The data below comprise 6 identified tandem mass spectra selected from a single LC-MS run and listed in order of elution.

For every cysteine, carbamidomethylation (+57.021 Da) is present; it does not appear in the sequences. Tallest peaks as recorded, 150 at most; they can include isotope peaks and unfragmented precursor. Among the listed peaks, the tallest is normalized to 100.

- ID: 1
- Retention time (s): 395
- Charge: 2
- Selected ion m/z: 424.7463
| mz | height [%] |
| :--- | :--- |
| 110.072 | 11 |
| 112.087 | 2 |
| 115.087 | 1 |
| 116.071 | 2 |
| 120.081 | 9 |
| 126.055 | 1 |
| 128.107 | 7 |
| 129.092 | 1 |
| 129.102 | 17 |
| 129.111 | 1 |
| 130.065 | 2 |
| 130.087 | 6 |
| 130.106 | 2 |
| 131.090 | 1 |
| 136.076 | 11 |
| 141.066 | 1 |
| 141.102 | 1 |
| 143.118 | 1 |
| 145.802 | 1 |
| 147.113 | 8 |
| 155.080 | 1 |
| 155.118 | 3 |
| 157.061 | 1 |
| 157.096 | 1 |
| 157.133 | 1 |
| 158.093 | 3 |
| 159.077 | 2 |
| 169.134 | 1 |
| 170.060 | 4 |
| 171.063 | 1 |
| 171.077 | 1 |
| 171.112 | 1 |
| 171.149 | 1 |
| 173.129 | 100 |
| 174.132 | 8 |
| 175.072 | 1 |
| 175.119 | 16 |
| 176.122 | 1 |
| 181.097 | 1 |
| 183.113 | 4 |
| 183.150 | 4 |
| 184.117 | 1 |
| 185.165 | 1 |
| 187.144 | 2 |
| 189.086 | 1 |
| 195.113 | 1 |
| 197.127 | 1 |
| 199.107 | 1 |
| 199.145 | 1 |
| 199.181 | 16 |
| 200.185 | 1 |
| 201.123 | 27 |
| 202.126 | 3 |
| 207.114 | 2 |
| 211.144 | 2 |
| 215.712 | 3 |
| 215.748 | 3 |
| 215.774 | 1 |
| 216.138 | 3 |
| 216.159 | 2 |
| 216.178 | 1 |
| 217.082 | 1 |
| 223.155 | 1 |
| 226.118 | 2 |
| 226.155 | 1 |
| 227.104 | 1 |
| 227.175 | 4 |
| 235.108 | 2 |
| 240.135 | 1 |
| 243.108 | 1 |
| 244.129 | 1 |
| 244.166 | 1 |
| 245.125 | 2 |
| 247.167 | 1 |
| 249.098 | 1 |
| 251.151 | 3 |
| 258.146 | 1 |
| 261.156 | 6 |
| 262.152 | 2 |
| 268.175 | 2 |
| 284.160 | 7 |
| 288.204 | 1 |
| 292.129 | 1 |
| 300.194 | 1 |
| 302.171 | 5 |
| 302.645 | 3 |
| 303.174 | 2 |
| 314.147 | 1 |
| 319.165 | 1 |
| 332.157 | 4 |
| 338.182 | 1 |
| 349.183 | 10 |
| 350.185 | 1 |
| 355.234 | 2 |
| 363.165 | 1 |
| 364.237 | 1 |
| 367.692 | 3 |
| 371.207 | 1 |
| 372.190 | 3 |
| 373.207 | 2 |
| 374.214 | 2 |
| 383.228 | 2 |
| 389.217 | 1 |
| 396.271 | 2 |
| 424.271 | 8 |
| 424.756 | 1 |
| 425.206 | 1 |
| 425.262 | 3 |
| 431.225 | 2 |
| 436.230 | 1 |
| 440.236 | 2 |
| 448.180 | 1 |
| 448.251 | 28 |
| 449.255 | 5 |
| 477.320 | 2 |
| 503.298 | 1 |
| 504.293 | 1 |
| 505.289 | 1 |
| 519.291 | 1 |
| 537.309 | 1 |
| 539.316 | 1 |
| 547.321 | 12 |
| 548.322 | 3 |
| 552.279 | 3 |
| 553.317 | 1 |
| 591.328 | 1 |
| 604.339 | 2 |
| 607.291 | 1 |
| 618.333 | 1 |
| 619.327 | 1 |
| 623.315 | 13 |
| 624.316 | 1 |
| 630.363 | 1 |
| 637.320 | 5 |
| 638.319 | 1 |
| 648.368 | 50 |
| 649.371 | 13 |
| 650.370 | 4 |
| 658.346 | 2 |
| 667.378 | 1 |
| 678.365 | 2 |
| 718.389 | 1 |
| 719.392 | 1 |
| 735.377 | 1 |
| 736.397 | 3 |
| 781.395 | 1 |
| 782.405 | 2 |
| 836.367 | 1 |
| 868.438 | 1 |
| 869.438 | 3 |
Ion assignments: 175.119 y1 +R, 262.152 y2 +S, 349.183 y3 +S, 448.251 y4 +V, 547.321 y5 +V, 648.368 y6 +T, 201.123 b2 +SI, 302.171 b3 +T, 158.093 y1-NH3, 245.125 y2-NH3, 332.157 y3-NH3, 431.225 y4-NH3, 630.363 y6-H2O, 183.113 b2-H2O, 284.160 b3-H2O, 383.228 b4-H2O, 173.129 a2, 157.061 int. SS-H2O, 171.149 int. VV-CO, 175.072 int. SS, 199.145 int. VV, 300.194 int. TVV, 373.207 int. VVSS, 112.087 imm. R-NH3, 174.132 a2+i, 176.122 y1+i, 202.126 b2+i, 303.174 b3+i, 350.185 y3+i, 449.255 y4+i, 548.322 y5+i, 649.371 y6+i, 650.370 y6+2i
Assignment: SITVVSSR
Probability correct: 99%
Precursor mass error: +2.0 ppm | Explained intensity: 54% | Precursor neutral mass: 847.478 Da | Order taken from the database: S1-I2

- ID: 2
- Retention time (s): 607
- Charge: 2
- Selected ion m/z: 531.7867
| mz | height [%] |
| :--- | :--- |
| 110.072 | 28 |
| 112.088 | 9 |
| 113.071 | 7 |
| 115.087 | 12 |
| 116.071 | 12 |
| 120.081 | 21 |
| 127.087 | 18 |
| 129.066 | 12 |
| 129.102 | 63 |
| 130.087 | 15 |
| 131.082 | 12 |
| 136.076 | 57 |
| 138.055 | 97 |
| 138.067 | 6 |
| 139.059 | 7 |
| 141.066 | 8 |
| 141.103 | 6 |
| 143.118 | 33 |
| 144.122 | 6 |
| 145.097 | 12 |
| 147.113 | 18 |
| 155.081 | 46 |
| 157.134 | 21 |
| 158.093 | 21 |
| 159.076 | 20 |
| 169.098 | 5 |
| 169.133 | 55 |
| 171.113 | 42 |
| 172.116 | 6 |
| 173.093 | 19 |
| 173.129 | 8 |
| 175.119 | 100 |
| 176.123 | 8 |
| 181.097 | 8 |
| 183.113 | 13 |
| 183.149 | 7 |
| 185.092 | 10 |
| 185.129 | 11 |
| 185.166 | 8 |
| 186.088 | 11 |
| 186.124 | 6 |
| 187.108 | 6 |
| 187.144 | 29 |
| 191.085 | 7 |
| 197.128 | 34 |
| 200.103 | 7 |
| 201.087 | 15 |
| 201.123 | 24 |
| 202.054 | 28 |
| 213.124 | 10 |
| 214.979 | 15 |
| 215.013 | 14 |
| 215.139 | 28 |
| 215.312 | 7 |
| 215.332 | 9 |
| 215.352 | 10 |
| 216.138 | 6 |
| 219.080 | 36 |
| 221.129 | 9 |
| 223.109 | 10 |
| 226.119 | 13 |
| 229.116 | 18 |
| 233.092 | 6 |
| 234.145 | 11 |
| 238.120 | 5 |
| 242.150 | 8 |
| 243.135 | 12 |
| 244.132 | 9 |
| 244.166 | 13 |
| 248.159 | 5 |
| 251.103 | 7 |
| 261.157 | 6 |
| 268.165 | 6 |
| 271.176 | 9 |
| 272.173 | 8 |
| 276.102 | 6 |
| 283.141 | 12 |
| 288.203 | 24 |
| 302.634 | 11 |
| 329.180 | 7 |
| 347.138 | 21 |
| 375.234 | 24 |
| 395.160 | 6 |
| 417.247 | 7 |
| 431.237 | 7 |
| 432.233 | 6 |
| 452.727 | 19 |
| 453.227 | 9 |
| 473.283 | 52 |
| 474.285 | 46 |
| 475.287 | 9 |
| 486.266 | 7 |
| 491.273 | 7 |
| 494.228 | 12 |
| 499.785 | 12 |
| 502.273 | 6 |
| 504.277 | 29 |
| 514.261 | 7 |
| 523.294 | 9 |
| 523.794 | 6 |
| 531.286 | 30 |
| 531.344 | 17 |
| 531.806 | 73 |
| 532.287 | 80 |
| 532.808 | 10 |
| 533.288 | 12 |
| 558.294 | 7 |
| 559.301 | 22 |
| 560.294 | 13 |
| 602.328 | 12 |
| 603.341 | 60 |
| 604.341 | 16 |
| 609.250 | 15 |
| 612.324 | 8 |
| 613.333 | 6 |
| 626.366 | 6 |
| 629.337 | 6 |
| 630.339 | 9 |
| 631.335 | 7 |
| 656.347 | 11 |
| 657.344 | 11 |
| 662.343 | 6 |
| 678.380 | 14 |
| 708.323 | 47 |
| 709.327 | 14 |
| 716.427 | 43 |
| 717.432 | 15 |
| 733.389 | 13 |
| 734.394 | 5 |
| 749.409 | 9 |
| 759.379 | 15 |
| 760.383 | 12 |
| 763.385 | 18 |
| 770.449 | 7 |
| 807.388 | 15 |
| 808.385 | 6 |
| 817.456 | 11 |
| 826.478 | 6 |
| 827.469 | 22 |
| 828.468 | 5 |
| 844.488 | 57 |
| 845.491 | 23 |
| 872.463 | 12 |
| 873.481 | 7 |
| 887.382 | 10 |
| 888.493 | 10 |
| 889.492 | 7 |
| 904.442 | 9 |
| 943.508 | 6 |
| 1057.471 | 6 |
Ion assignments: 175.119 y1 +R, 288.203 y2 +I, 375.234 y3 +S, 504.277 y4 +E, 603.341 y5 +V, 716.427 y6 +L, 844.488 y7 +Q, 219.080 b2 +AM(ox), 347.138 b3 +Q, 158.093 y1-NH3, 271.176 y2-NH3, 486.266 y4-H2O, 244.132 y4-NH3²⁺, 826.478 y7-H2O, 827.469 y7-NH3, 155.081 b2-CH4SO, 283.141 b3-CH4SO, 191.085 a2, 499.785 precursor-CH4SO²⁺, 112.088 imm. R-NH3, 176.123 y1+i, 604.341 y5+i, 717.432 y6+i, 828.468 y7-NH3+i, 845.491 y7+i
Assignment: AM(ox)QLVESIR
Probability correct: 99%
Precursor mass error: +4.6 ppm | Explained intensity: 24% | From protein: Peroxidase (LOC100840693, I1J3Q5) | Location: 101-109 | Precursor neutral mass: 1061.559 Da | Order taken from the database: A1-M2

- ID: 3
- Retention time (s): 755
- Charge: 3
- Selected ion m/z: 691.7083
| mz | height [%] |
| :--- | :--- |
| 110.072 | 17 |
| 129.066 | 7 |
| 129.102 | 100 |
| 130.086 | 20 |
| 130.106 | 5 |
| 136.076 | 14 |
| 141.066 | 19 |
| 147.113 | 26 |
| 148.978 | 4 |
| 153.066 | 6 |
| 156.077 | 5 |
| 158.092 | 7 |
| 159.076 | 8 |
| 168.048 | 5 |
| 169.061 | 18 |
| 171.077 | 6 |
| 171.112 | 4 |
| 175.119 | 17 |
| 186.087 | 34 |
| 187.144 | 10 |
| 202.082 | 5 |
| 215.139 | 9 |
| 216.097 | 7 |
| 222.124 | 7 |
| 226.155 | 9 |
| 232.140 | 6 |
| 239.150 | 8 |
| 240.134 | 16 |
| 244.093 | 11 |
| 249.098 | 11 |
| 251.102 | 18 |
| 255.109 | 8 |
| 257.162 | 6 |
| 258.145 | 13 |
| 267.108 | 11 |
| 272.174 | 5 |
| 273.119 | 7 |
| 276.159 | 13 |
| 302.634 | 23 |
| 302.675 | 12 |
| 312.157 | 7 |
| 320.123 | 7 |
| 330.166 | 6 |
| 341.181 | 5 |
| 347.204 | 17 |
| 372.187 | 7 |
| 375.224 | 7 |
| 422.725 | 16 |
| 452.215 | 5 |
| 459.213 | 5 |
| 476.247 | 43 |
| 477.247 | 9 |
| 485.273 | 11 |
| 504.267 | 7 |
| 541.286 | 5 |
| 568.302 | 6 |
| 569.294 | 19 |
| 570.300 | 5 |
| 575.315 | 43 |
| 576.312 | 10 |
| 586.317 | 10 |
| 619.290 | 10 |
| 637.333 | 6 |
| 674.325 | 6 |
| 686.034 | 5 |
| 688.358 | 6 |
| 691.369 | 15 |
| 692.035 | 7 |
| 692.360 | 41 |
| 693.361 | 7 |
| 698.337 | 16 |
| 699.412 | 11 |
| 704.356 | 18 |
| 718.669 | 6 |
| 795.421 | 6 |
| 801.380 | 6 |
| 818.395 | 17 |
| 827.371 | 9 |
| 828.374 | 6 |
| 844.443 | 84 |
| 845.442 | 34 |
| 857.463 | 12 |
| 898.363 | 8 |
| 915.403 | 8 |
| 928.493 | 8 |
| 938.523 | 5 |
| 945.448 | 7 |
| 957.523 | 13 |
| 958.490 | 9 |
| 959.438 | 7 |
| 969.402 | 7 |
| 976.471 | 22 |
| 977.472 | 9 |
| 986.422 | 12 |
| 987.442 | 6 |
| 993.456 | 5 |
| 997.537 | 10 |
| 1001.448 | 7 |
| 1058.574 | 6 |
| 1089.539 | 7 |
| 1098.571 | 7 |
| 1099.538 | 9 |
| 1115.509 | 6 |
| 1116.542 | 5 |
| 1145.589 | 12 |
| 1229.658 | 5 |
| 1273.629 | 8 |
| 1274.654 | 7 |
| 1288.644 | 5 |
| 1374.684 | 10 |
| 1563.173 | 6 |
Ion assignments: 147.113 y1 +K, 276.159 y2 +E, 375.224 y3 +V, 504.267 y4 +E, 619.290 y5 +D, 844.443 y7 +PK, 422.725 y7²⁺, 957.523 y8 +L, 1058.574 y9 +T, 1145.589 y10 +S, 637.333 y12²⁺ +GA, 1374.684 y13 +T, 257.162 b2 +KQ, 372.187 b3 +D, 485.273 b4 +I, 586.317 b5 +T, 699.412 b6 +I, 857.463 b8 +TG, 928.493 b9 +A, 1229.658 b12 +STL, 129.102 y1-H2O, 130.086 y1-NH3, 258.145 y2-H2O, 239.150 b2-H2O, 240.134 b2-NH3, 568.302 b5-H2O, 569.294 b5-NH3, 997.537 b10-H2O, 1098.571 b11-H2O, 686.034 precursor-NH3³⁺, 216.097 int. GAS, 312.157 int. DIT-H2O, 330.166 int. DIT, 341.181 int. PKD, 698.337 int. PKDEVE, 130.106 y1-H2O+i, 570.300 b5-NH3+i, 845.442 y7+i
Assignment: KQDITITGASTLPKDEVEK
Probability correct: 99%
Precursor mass error: +1.4 ppm | Explained intensity: 42% | From protein: Uncharacterized protein (LOC100825296, I1HKJ4) | Location: 536-554 | Precursor neutral mass: 2072.103 Da | Order taken from the database: K1-Q2, P13-K14

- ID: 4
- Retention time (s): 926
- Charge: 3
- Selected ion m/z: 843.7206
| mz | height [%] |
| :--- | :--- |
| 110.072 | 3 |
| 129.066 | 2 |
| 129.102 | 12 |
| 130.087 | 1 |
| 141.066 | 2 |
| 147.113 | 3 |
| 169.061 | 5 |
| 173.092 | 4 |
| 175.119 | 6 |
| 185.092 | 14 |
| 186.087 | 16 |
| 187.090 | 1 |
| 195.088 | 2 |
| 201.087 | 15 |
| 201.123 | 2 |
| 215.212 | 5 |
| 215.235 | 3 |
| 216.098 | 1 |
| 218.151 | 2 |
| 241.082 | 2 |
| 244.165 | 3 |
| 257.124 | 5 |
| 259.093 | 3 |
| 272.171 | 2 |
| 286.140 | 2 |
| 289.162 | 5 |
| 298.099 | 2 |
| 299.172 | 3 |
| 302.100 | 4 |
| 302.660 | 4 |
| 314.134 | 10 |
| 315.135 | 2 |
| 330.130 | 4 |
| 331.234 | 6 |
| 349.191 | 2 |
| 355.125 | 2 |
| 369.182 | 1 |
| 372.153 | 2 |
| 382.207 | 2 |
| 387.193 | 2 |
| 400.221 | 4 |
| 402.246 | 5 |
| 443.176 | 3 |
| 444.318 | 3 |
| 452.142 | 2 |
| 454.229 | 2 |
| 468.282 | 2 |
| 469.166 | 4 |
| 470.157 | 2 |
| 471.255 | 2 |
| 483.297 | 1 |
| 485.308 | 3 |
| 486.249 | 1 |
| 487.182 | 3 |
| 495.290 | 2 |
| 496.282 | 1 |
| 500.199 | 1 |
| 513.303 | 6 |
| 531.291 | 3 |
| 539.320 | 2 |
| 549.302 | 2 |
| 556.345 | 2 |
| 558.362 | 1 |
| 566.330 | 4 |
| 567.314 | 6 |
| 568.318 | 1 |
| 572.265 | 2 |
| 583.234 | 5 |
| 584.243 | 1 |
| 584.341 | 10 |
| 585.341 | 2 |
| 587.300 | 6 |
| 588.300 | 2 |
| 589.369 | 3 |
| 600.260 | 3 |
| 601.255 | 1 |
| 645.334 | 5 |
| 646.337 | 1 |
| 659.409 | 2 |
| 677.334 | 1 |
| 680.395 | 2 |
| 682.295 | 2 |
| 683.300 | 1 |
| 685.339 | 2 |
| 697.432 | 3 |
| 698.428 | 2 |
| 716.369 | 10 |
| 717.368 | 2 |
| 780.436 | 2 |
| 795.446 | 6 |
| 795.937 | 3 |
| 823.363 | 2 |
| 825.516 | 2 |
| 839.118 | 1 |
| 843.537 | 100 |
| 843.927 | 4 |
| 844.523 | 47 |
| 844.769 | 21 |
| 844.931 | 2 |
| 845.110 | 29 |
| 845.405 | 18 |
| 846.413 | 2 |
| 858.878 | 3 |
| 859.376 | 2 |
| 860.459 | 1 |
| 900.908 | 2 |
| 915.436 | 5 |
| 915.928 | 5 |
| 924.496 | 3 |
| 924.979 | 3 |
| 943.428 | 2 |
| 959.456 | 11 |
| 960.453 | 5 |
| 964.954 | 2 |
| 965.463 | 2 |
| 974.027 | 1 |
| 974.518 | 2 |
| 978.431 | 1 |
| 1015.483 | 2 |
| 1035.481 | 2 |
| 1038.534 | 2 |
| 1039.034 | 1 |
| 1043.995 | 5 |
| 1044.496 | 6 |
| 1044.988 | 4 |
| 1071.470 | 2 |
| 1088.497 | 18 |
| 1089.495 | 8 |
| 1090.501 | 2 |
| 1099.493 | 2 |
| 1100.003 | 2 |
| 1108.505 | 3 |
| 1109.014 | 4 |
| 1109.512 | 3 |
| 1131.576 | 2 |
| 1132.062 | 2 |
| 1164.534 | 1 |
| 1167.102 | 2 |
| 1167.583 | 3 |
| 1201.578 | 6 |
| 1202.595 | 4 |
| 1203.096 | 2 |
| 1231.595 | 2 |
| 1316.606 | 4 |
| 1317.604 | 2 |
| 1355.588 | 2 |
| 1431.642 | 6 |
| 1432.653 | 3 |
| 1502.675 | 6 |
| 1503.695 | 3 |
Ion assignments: 147.113 y1 +K, 218.151 y2 +A, 349.191 y3 +M, 486.249 y4 +H, 587.300 y5 +T, 978.431 y8 +EFD, 823.363 y13²⁺, 858.878 y14²⁺ +A, 915.436 y15²⁺ +I, 964.954 y16²⁺ +V, 1015.483 y17²⁺ +T, 1043.995 y18²⁺ +G, 1108.505 y19²⁺ +E, 185.092 b2 +(ac)-AA, 314.134 b3 +E, 443.176 b4 +E, 500.199 b5 +G, 601.255 b6 +T, 129.102 y1-H2O, 130.087 y1-NH3, 201.123 y2-NH3, 1088.497 y9-H2O, 1035.481 y18-NH3²⁺, 1099.493 y19-H2O²⁺, 1164.534 y20-NH3²⁺, 583.234 b6-H2O, 682.295 b7-H2O, 286.140 a3, 330.130 int. AEE, 110.072 imm. H, 315.135 b3+i, 588.300 y5+i, 683.300 b7-H2O+i, 859.376 y14²⁺+i, 965.463 y16²⁺+i, 1044.496 y18²⁺+i, 1089.495 y9-H2O+i, 1090.501 y9-H2O+2i, 1100.003 y19-H2O²⁺+i, 1109.014 y19²⁺+i, 1109.512 y19²⁺+2i
Assignment: (ac)-AAEEGTVIACHNKQEFDTHMAK
Probability correct: 99%
Precursor mass error: -1.0 ppm | Explained intensity: 22% | From protein: Thioredoxin (LOC100825640, I1H2Z2) | Location: 2-23 | Precursor neutral mass: 2528.140 Da | Order taken from the database: A1-A2, C10-Q14, E15-D17

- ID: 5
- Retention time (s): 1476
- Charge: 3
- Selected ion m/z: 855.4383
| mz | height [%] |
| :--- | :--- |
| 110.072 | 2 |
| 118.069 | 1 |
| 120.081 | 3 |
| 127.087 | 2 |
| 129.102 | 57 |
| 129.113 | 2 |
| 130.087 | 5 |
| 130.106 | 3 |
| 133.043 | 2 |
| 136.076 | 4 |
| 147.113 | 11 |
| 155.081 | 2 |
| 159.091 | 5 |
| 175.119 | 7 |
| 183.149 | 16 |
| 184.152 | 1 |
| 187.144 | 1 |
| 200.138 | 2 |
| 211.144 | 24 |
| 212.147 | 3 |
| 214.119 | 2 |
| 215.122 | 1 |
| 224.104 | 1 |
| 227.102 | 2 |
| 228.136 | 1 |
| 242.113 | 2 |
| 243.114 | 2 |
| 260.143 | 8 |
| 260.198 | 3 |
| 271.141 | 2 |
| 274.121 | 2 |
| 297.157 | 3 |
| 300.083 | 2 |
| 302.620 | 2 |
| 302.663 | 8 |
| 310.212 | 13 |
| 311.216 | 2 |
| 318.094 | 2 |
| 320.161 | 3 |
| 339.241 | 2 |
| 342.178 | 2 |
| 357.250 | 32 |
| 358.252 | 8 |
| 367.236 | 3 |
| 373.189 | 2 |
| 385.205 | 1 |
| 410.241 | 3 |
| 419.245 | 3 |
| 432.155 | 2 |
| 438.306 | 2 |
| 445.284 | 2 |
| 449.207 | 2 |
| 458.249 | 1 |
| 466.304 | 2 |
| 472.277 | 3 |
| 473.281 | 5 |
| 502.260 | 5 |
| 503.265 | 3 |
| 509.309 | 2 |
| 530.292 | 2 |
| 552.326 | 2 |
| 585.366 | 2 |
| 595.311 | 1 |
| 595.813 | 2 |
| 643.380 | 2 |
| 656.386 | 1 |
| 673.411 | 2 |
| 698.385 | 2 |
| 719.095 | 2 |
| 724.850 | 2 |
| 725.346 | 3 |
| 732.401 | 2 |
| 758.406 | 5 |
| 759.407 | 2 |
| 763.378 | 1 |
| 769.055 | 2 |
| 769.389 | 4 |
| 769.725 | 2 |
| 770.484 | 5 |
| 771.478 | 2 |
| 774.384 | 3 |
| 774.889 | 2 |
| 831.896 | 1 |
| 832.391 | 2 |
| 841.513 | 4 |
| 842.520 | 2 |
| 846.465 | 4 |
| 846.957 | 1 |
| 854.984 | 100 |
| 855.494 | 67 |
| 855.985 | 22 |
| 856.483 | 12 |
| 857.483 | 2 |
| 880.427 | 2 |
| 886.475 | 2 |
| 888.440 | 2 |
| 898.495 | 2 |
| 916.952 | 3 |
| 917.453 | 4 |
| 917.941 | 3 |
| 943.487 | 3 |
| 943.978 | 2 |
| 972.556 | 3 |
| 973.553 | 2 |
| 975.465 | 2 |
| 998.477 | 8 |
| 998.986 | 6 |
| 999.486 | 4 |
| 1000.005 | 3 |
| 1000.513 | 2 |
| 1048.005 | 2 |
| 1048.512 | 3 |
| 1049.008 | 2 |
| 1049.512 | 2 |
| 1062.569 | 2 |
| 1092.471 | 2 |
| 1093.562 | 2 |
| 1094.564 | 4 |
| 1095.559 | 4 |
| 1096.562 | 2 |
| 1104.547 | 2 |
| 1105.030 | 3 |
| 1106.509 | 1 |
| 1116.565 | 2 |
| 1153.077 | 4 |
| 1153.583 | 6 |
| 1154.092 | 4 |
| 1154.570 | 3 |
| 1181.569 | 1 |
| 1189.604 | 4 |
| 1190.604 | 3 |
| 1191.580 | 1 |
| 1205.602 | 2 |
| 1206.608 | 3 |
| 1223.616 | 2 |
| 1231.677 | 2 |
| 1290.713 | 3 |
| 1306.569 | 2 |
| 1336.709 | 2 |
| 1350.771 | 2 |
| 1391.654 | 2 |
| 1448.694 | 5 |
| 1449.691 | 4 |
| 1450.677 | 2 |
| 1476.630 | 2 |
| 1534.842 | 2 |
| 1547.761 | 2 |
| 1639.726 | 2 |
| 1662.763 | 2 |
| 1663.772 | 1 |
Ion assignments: 147.113 y1 +K, 260.198 y2 +I, 357.250 y3 +P, 472.277 y4 +D, 585.366 y5 +L, 770.484 y7 +GK, 841.513 y8 +A, 972.556 y9 +M, 1189.604 y11 +GC, 595.311 y11²⁺, 1391.654 y13 +SD, 1448.694 y14 +G, 724.850 y14²⁺, 1547.761 y15 +V, 774.384 y15²⁺, 1662.763 y16 +D, 831.896 y16²⁺, 888.440 y17²⁺ +L, 916.952 y18²⁺ +G, 998.477 y19²⁺ +Y, 1048.005 y20²⁺ +V, 769.055 y22³⁺ +PL, 260.143 b2 +MK, 732.401 b6, 1104.547 b21²⁺, 1153.077 b22²⁺ +P, 129.102 y1-H2O, 130.087 y1-NH3, 339.241 y3-H2O, 243.114 b2-NH3, 552.326 b5-NH3, 310.212 int. PLV, 320.161 int. VYG, 438.306 int. KPLV, 449.207 int. YGLD, 643.380 int. PLVYGL, 133.043 imm. C(cam), 136.076 imm. Y, 130.106 y1-H2O+i, 311.216 int. PLV+i, 358.252 y3+i, 595.813 y11²⁺+i, 725.346 y14²⁺+i, 769.389 y22³⁺+i, 769.725 y22³⁺+2i, 774.889 y15²⁺+i, 832.391 y16²⁺+i, 842.520 y8+i, 917.453 y18²⁺+i, 973.553 y9+i, 998.986 y19²⁺+i, 999.486 y19²⁺+2i, 1048.512 y20²⁺+i, 1049.008 y20²⁺+2i, 1049.512 y20²⁺+3i, 1153.583 b22²⁺+i, 1154.092 b22²⁺+2i, 1190.604 y11+i, 1449.691 y14+i, 1663.772 y16+i
Assignment: MKPLVYGLDVGSDGCMAGKLDPIK
Probability correct: 99%
Precursor mass error: +3.2 ppm | Explained intensity: 39% | From protein: Subtilisin-like protease (BRADI_2g51440v3, A0A0Q3N0I0) | Location: 378-401 | Precursor neutral mass: 2563.293 Da | Order taken from the database: M1-K2, P3-L4, S12-D13, G14-C15, G18-K19

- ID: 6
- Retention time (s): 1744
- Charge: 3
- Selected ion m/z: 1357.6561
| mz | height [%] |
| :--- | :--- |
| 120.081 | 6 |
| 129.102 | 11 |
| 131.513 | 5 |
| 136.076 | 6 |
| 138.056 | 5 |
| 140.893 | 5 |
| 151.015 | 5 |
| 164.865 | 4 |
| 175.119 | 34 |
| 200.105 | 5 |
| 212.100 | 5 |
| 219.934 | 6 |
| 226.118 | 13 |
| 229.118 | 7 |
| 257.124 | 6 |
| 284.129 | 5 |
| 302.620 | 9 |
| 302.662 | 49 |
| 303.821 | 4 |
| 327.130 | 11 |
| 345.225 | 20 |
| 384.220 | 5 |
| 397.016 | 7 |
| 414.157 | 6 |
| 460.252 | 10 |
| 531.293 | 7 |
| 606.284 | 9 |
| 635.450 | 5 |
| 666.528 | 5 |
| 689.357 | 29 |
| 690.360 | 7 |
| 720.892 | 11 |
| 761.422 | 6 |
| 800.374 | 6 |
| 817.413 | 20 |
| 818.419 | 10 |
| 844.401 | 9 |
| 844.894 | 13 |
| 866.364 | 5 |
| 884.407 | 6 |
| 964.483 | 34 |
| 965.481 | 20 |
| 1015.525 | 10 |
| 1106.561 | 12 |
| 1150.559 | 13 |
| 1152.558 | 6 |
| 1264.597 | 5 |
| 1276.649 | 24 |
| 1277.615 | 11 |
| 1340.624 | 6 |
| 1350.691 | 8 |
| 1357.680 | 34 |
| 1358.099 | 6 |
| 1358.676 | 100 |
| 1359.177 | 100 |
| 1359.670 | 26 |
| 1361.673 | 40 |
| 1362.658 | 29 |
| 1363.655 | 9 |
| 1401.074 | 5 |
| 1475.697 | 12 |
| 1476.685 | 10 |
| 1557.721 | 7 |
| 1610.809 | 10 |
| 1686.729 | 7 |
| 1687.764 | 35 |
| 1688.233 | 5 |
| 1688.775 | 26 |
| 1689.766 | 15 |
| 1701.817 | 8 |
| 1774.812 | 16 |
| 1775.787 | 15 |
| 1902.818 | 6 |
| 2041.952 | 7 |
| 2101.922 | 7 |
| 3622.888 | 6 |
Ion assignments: 175.119 y1 +R, 345.225 y3 +AV, 460.252 y4 +D, 531.293 y5 +A, 689.357 y7 +GT, 817.413 y8 +Q, 964.483 y9 +F, 1150.559 y10 +W, 1264.597 y11 +N, 1361.673 y12 +P, 1475.697 y13 +N, 1687.764 y15 +PD, 844.401 y15²⁺, 1774.812 y16 +S, 606.284 b6, 1557.721 b15, 800.374 y8-NH3, 866.364 b9-NH3, 884.407 b17-H2O²⁺, 229.118 int. VE, 257.124 int. QQ, 327.130 int. PDN, 120.081 imm. F, 136.076 imm. Y, 690.360 y7+i, 818.419 y8+i, 965.481 y9+i, 1688.775 y15+i, 1689.766 y15+2i
Assignment: AYGSNIGGYKNEGFVEVLAAQQSPDNPNWFQGTADAVR
Probability correct: 90%
Precursor mass error: +6.6 ppm | Explained intensity: 40% | From protein: Glucose-1-phosphate adenylyltransferase (LOC100832788, I1I399) | Location: 154-191 | Precursor neutral mass: 4069.946 Da | Order taken from the database: A1-I6, G7-V15, E16-Q22, P24-D25, G32-T33, A36-V37

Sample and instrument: Derived from Brachypodium distachyon. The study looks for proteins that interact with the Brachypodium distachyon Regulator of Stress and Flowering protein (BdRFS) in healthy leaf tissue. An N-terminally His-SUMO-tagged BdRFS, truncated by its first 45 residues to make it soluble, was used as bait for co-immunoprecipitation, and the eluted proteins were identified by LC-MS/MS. Co-IP eluates run briefly on 12.5% SDS-PAGE, excised as single band, reduced, alkylated, in-gel trypsin digested; nanoLC on C18 PepMap 25 cm, 30 min gradient; Q Exactive HF-X top-15 DDA with HCD. Sample details: material: leaf; health: healthy; extract: co-immunoprecipitation eluate, in-gel trypsin digest. The protease used was trypsin. Fragmentation type: HCD.